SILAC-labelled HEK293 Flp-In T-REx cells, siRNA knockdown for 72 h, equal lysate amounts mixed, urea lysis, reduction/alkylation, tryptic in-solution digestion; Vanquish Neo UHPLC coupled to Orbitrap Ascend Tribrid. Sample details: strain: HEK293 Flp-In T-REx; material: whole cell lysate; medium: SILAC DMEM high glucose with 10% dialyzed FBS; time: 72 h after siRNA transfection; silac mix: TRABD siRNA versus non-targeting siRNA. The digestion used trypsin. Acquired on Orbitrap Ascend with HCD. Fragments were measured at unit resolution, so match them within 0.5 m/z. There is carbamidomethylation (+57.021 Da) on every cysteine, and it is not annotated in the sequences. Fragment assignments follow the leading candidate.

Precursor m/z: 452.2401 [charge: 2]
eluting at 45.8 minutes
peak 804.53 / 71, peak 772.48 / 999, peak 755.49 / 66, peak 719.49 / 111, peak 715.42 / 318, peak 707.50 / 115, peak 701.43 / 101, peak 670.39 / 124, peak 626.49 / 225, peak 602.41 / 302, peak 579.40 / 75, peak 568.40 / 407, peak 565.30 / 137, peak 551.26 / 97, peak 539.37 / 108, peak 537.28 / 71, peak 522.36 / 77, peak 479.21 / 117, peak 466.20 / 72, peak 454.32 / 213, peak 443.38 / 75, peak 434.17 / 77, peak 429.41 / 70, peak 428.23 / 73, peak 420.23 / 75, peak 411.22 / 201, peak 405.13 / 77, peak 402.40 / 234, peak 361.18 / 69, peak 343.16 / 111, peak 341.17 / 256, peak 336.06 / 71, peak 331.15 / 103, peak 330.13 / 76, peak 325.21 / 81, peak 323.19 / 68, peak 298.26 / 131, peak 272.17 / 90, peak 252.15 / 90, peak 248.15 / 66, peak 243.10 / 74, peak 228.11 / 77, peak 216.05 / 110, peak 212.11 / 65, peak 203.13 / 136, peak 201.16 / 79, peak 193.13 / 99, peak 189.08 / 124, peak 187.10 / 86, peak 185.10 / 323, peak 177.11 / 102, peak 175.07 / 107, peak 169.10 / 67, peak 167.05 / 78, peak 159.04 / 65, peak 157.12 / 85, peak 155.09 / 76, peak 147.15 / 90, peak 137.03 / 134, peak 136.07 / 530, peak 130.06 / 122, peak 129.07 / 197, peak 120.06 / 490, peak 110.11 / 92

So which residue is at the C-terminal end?
Arginine, i.e. R.

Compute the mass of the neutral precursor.
902.466 Da, from (m/z − 1.00728) × 2.

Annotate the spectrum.
185.10 → y1
341.17 → y3
454.32 → y4
568.40 → y5
715.42 → y6
772.48 → y7
189.08 → b2
336.06 → b3
719.49 → b7
167.05 → y1-H2O
323.19 → y3-H2O
755.49 → y7-NH3
701.43 → b7-H2O
443.38 → p-H2O++
120.06 → Imm-F

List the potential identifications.
MGFNIGVR(+10.01)
Confidence: confident
Other possibilities: nothing close

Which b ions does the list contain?
b2, b3 and b7.

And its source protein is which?
Trafficking protein particle complex subunit 3 (TRAPPC3, O43617), residues 47 to 54.

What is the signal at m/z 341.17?
The ion observed at m/z 341.17 is y3. It represents the last 3 residues (GVR), charge 1+.